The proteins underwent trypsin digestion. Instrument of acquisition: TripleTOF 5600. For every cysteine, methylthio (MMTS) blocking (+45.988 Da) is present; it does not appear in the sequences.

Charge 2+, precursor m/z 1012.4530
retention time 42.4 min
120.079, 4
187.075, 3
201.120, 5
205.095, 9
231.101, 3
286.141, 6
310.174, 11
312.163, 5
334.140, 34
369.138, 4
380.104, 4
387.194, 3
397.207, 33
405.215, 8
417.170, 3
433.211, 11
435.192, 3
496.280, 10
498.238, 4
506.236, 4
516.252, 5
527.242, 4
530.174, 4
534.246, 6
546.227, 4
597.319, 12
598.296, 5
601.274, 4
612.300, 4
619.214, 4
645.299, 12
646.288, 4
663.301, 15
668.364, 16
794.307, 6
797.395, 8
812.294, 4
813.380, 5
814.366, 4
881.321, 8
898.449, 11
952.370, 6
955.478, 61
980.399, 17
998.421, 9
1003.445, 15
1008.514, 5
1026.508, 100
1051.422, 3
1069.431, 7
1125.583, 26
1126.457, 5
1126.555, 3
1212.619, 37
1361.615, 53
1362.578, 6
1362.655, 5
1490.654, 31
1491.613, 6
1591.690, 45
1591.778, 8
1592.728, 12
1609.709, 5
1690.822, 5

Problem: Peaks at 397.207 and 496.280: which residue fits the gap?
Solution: gap=99.073; residue=valine (V); residue mass=99.068

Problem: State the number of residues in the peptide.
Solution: The peptide has 19 residues.

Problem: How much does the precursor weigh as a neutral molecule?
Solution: Mass (neutral) 2022.891 Da, computed as (m/z − 1.00728) × 2.

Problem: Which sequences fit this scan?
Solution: FGEVTECSVAGTEATVSYK
Confidence: confident

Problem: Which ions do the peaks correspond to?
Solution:
- F immonium, 120.079
- GE internal, 187.075
- VT internal, 201.120
- b2, 205.095
- TE internal, 231.101
- GEV internal, 286.141
- y2, 310.174
- b3, 334.140
- GEVT internal, 387.194
- y3, 397.207
- a4, 405.215
- b4, 433.211
- y4, 496.280
- b5-H2O, 516.252
- b5, 534.246
- y5, 597.319
- y12-NH3 2+, 598.296
- b6-H2O, 645.299
- b6, 663.301
- y6, 668.364
- b7-H2O, 794.307
- y7, 797.395
- b7, 812.294
- b8-H2O, 881.321
- y8, 898.449
- y9, 955.478
- b9-H2O, 980.399
- b9, 998.421
- parent-H2O 2+, 1003.445
- y10-H2O, 1008.514
- y10, 1026.508
- b10-H2O, 1051.422
- b10, 1069.431
- y11, 1125.583
- b11, 1126.457
- y12, 1212.619
- y13, 1361.615
- y14, 1490.654
- y15, 1591.690
- b16-H2O, 1609.709

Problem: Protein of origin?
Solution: RNA-binding protein, putative (30M24.225, Q586R7), residues 27 to 45.

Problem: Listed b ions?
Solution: b2, b3, b4, b5, b6, b7, b9, b10 and b11.

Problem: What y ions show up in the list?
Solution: y2, y3, y4, y5, y6, y7, y8, y9, y10, y11, y12, y13, y14 and y15.

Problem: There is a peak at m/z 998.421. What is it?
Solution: The annotation at m/z 998.421 is b9, which stands for the first 9 residues (FGEVTECSV), charge 1+.